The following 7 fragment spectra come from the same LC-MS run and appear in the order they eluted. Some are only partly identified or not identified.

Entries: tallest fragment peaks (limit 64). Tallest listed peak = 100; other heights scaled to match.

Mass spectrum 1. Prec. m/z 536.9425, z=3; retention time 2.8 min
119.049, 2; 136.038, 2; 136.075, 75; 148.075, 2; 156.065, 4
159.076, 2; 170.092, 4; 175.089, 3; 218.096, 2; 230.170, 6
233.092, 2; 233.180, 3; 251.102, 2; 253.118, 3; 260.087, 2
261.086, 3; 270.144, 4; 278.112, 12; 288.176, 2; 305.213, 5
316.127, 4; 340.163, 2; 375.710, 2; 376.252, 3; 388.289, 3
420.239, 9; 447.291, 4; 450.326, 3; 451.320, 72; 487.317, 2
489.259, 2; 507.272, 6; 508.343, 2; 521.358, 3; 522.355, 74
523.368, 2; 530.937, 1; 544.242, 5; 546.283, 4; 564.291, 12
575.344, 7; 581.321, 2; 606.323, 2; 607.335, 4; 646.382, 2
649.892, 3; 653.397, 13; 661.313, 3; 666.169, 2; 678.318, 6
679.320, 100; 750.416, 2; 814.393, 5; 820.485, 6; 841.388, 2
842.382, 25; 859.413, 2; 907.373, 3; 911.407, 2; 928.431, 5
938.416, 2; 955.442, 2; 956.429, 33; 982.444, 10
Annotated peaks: 451.320 = y1 +K(tmtpro), 522.355 = y2 +A, 653.397 = y3 +M, 420.239 = b1 +(tmtpro)-D, 507.272 = b2 +S, 564.291 = b3 +G, 679.320 = b4 +D, 842.382 = b5 +Y, 956.429 = b6 +N, 750.416 = y4-NH3, 375.710 = y4-NH3++, 489.259 = b2-H2O, 546.283 = b3-H2O, 661.313 = b4-H2O, 938.416 = b6-H2O, 814.393 = a5, 928.431 = a6, 530.937 = parent-H2O+++, 260.087 = internal SGD, 278.112 = internal YN, 136.075 = immonium Y, 305.213 = whole tag
Best hit: (tmtpro)-DSGDYNMAK(tmtpro)
Estimated confidence: 99%
PTMs: a TMTpro tag on the N-terminus and a TMTpro tag on K9
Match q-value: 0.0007
Cleavage: one end was not made by the enzyme

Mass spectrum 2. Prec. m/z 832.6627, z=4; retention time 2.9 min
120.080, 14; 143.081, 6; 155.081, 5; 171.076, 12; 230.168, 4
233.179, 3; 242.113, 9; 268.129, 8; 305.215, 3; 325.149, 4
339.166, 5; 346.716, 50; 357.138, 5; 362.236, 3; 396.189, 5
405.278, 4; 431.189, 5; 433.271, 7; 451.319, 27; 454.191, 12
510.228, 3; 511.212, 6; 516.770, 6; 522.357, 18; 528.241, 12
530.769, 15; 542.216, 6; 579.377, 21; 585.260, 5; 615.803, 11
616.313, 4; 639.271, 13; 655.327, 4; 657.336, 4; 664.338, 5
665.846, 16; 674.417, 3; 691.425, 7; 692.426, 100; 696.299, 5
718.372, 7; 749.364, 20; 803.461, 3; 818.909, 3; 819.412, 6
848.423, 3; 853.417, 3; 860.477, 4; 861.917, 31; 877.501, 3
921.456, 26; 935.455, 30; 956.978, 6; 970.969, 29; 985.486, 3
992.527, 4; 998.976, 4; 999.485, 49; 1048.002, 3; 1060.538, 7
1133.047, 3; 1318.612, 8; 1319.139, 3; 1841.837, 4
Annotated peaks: 451.319 = y1 +K(tmtpro), 522.357 = y2 +A, 579.377 = y3 +G, 692.426 = y4 +P(ox), 346.716 = y4++, 877.501 = y6 +GQ, 992.527 = y7 +D, 665.846 = y11++, 362.236 = b1 +(tmtpro)-G, 433.271 = b2 +A, 718.372 = b5 +P(ox)GD, 1060.538 = b8 +RGE, 530.769 = b8++, 615.803 = b10++ +P(ox)G, 664.338 = b11++ +P, 749.364 = b13++ +P(ox)G, 861.917 = b16++ +PAG, 935.455 = b17++ +F, 970.969 = b18++ +A, 999.485 = b19++ +G, 1048.002 = b20++ +P, 1133.047 = b22++ +P(ox)G, 1318.612 = b26++, 674.417 = y4-H2O, 803.461 = y5-NH3, 860.477 = y6-NH3, 657.336 = y11-NH3++, 655.327 = b11-H2O++, 853.417 = b16-NH3++, 405.278 = a2, 143.081 = internal P(ox)G-CO, 155.081 = internal GP, 171.076 = internal P(ox)G, 242.113 = internal QP(ox), 268.129 = internal P(ox)GP, 325.149 = internal GPP(ox)G, 339.166 = internal P(ox)GPA, 357.138 = internal AP(ox)GD, 396.189 = internal P(ox)GPAG, 454.191 = internal PP(ox)GAD, 511.212 = internal PP(ox)GADG, 542.216 = internal P(ox)GADGQ, 120.080 = immonium F, 305.215 = whole tag
Best hit: (tmtpro)-GAP(ox)GDRGEP(ox)GPP(ox)GPAGFAGPP(ox)GADGQP(ox)GAK(tmtpro)
Estimated confidence: 70%

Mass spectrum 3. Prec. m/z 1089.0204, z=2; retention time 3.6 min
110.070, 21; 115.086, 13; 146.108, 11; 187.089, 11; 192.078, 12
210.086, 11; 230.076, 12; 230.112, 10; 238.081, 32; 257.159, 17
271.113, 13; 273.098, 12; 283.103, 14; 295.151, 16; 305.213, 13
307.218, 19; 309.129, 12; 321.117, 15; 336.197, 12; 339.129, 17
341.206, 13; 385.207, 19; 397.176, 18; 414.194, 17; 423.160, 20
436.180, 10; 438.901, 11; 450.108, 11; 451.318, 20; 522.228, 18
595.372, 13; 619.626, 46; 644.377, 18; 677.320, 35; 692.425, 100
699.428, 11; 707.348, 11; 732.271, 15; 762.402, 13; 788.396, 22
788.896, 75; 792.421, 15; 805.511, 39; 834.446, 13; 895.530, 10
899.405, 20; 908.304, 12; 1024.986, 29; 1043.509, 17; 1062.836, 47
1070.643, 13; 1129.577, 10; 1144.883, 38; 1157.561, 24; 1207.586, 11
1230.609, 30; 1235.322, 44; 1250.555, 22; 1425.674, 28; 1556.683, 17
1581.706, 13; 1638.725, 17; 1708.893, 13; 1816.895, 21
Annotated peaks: 451.318 = y1 +K(tmtpro), 595.372 = y3 +SG, 692.425 = y4 +P, 805.511 = y5 +L, 677.320 = b3 +(tmtpro)-C(cam)PD, 1425.674 = y10-NH3, 305.213 = whole tag
Best hit: (tmtpro)-C(cam)PDGSTC(cam)C(cam)ELPSGK(tmtpro) picked at isotope +1
Estimated confidence: 65%

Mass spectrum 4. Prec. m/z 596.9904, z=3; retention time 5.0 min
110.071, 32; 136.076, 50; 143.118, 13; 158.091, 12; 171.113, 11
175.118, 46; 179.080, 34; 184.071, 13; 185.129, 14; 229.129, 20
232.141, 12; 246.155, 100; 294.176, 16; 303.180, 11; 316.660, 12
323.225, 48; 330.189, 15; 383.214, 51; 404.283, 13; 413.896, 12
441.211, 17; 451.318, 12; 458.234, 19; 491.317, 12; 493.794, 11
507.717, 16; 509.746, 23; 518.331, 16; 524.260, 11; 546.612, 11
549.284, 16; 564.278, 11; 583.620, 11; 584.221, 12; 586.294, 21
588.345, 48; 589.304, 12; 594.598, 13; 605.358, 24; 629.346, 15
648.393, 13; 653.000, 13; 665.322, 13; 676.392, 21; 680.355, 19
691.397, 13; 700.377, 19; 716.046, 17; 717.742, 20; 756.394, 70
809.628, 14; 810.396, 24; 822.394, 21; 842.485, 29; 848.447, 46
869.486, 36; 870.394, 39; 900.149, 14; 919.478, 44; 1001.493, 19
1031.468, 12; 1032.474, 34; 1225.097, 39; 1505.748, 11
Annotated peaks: 175.118 = y1 +R, 246.155 = y2 +A, 458.234 = y4 +PD, 586.294 = y5 +Q, 756.394 = y7 +GL, 869.486 = y8 +I, 404.283 = b1 +(tmtpro)-V, 518.331 = b2 +N, 605.358 = b3 +S, 676.392 = b4 +A, 848.447 = b6 +GD, 919.478 = b7 +A, 158.091 = y1-NH3, 229.129 = y2-NH3, 441.211 = y4-NH3
Best hit: (tmtpro)-VNSAGDAIGLQPDAR picked at isotope +1
Estimated confidence: 99%
PTMs: a TMTpro tag on the N-terminus
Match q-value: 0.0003

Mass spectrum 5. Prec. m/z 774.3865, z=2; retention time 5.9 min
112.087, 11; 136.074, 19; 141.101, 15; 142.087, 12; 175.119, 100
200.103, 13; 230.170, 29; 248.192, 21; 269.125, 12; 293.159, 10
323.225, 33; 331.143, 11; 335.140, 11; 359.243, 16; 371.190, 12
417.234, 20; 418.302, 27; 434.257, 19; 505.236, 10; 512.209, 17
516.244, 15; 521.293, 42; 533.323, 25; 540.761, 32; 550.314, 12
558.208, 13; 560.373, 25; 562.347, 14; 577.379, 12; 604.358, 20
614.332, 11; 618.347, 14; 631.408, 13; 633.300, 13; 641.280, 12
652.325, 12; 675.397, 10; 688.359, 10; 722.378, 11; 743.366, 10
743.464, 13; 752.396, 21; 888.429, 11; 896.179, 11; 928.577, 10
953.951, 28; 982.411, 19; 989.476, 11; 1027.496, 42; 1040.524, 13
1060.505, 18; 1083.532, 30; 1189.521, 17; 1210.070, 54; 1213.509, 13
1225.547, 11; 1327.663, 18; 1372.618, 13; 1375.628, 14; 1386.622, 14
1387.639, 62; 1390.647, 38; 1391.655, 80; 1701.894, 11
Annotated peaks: 175.119 = y1 +R, 359.243 = y3 +AL, 722.378 = y6 +YAE, 1027.496 = y9 +MSS, 521.293 = b2 +(tmtpro)-TD, 652.325 = b3 +M, 989.476 = b6 +SSY, 1060.505 = b7 +A, 1189.521 = b8 +E, 505.236 = y9-H2O++, 112.087 = immonium R-NH3, 136.074 = immonium Y
Best hit: (tmtpro)-TDMSSYAEALR
Estimated confidence: 99%
PTMs: a TMTpro tag on the N-terminus
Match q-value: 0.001
Cleavage: one end was not made by the enzyme

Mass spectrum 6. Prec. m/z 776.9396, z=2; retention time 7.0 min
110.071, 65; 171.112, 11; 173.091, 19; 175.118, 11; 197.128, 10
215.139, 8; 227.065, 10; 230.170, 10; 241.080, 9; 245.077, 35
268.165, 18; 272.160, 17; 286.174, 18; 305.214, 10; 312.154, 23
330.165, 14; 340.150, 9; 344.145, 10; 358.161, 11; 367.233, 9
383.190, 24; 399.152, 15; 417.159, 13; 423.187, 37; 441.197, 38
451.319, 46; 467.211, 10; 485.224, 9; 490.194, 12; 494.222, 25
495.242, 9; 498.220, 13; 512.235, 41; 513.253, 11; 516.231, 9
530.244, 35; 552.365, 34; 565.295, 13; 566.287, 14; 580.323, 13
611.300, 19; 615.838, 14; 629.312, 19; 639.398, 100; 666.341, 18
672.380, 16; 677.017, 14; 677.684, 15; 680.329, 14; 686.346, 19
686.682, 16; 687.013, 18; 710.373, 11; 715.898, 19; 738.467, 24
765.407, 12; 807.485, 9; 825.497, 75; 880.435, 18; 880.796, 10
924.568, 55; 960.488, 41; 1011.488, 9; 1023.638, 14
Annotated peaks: 451.319 = y1 +K(tmtpro), 552.365 = y2 +T, 639.398 = y3 +S, 738.467 = y4 +V, 825.497 = y5 +S, 924.568 = y6 +V, 1023.638 = y7 +V, 245.077 = b2 +ED, 358.161 = b3 +L, 530.244 = b5 +TA, 629.312 = b6 +V, 807.485 = y5-H2O, 227.065 = b2-H2O, 340.150 = b3-H2O, 441.197 = b4-H2O, 512.235 = b5-H2O, 611.300 = b6-H2O, 710.373 = b7-H2O, 330.165 = a3, 171.112 = internal AV, 173.091 = internal TA, 197.128 = internal LT-H2O, 215.139 = internal LT, 268.165 = internal LTA-H2O, 272.160 = internal TAV, 286.174 = internal LTA, 305.214 = whole tag
Best hit: EDLTAVVSVSTK(tmtpro)
Estimated confidence: 99%
PTMs: a TMTpro tag on K12
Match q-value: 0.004

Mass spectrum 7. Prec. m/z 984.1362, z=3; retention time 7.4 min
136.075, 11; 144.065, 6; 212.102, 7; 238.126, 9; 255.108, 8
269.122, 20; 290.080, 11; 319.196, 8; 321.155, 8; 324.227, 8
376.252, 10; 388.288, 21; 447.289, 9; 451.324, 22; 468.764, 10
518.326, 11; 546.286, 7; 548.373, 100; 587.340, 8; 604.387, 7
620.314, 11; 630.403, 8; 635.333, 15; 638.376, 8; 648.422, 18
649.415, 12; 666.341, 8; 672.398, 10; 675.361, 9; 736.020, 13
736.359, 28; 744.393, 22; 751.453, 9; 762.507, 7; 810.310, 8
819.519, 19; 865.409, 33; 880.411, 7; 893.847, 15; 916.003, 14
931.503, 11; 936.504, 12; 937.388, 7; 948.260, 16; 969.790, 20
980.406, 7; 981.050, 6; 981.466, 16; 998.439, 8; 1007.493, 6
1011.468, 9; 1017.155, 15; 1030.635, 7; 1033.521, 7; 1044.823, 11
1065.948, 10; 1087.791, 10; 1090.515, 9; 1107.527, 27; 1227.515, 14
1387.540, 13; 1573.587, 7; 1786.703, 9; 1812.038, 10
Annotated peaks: 451.324 = y1 +K(tmtpro), 548.373 = y2 +P, 649.415 = y3 +T, 762.507 = y4 +L, 819.519 = y5 +G, 736.359 = b4, 865.409 = b5 +E, 1227.515 = b8 +C(cam)MA, 1387.540 = b9 +C(cam), 672.398 = y10-H2O++
Best hit: (tmtpro)-GDC(cam)VEC(cam)MAC(cam)SDN(deam)TVRAGLTPK(tmtpro)
Estimated confidence: 75%
Could also be: (tmtpro)-GDC(cam)VEC(cam)MAC(cam)SDNTVRAGLTPK(tmtpro) picked at isotope +1 (confidence 15%)

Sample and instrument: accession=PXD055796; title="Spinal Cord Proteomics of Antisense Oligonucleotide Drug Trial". Organism of origin: Homo sapiens. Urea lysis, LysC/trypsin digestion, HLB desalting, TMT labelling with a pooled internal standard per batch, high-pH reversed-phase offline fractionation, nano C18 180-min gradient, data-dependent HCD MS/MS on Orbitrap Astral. Conditions of this sample: run type: fraction series; material: spinal cord tissue; extract: high-pH reversed-phase peptide fraction; fraction: 62. The protein sample was treated with trypsin for digestion. Measured on Orbitrap Astral (HCD).